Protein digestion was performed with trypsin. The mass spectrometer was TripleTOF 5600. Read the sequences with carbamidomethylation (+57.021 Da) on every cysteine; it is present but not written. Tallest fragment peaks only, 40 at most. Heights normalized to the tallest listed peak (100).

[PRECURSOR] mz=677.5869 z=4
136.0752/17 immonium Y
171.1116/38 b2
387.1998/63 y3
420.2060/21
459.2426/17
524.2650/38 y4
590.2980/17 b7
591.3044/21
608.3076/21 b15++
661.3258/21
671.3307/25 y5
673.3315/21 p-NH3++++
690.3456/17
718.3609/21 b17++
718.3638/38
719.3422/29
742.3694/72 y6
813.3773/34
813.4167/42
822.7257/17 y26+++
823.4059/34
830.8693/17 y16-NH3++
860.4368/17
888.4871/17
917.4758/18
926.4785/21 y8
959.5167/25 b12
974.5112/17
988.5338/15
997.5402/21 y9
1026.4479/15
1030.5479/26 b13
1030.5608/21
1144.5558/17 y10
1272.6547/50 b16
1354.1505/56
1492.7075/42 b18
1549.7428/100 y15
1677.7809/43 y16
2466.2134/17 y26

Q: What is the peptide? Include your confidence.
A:
* GLAPGGHAAVGAAQGGYGAM[Oxidation]ALAAFHPDR | 99%

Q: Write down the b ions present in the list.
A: b2, b7, b12, b13, b15, b16, b17 and b18.